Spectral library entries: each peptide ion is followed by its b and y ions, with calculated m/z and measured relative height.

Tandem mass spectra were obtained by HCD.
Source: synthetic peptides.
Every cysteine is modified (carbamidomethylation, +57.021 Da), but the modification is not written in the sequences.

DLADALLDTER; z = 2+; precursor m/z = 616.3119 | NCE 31
175.119 0.48 y1
229.118 1.00 b2
300.155 0.29 b3
304.162 0.05 y2
405.209 0.15 y3
415.182 0.36 b4
486.219 0.34 b5
520.236 0.31 y4
599.304 0.22 b6
633.320 0.64 y5
746.404 0.40 y6
817.441 0.31 y7
932.468 0.41 y8
1003.505 0.41 y9

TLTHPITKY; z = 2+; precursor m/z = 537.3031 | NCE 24
182.081 0.65 y1
215.139 0.58 b2
310.176 0.20 y2
316.187 0.11 b3
379.713 0.15 y6++
411.224 0.18 y3
430.237 0.83 y7++
446.766 0.53 b8++
453.246 0.57 b4
486.779 0.12 y8++
621.361 1.00 y5
663.382 0.29 b6
758.420 0.34 y6
764.430 0.57 b7
859.467 0.92 y7
892.525 0.37 b8

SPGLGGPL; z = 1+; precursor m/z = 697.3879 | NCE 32
132.102 0.01 y1
185.092 0.16 b2
229.155 1.00 y2
242.114 0.88 b3
286.176 0.23 y3
343.198 0.18 y4
355.198 0.25 b4
412.219 0.26 b5
456.282 0.10 y5
469.241 0.32 b6
513.303 0.07 y6
566.293 0.05 b7
610.356 0.39 y7